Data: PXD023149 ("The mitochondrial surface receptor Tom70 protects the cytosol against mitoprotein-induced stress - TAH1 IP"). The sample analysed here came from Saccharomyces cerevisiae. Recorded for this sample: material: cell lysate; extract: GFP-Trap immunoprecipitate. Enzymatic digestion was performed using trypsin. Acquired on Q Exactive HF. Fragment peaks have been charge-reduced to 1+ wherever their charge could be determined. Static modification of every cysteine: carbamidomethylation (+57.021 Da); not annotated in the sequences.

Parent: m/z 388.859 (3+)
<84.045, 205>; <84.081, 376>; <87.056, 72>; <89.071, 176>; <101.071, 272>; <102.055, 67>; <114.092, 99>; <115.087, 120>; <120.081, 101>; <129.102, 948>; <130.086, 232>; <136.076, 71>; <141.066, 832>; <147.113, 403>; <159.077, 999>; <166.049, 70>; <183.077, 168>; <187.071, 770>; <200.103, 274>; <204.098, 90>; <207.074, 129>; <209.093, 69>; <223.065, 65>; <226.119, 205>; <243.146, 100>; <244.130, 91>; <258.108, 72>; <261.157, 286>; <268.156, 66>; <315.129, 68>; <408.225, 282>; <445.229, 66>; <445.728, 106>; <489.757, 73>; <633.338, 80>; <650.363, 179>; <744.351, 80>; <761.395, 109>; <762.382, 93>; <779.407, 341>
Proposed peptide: ADAQQ[Deamidated]NKFNK 0.90; or ADAQQN[Deamidated]KFNK 0.05
Too few site-determining ions to place the modification firmly.
PTMs: deamidation on Q5 | Formula: C49H77N15O18 | Share of listed intensity explained: 72% | Cleavages seen: 7 of 9 | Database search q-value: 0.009 | Protein: Immunoglobulin G-binding protein A (spa, P38507) | Measured neutral mass: 1163.555 Da | Stretches of unproven order: A1-D2, N6-K7
Explained peaks for the first candidate: 84.045 -> Q-NH3 immonium | 84.081 -> K-NH3 immonium | 87.056 -> N immonium | 101.071 -> Q immonium | 120.081 -> F immonium | 129.102 -> y1-H2O | 130.086 -> y1-NH3 | 147.113 -> y1 | 159.077 -> a2 | 187.071 -> b2 | 200.103 -> AQ internal | 243.146 -> y2-H2O | 244.130 -> y2-NH3 | 258.108 -> b3 | 261.157 -> y2 | 315.129 -> DAQ internal | 408.225 -> y3 | 445.728 -> y7-NH3++ | 489.757 -> y8++ | 633.338 -> y5-NH3 | 650.363 -> y5 | 762.382 -> y6-NH3 | 779.407 -> y6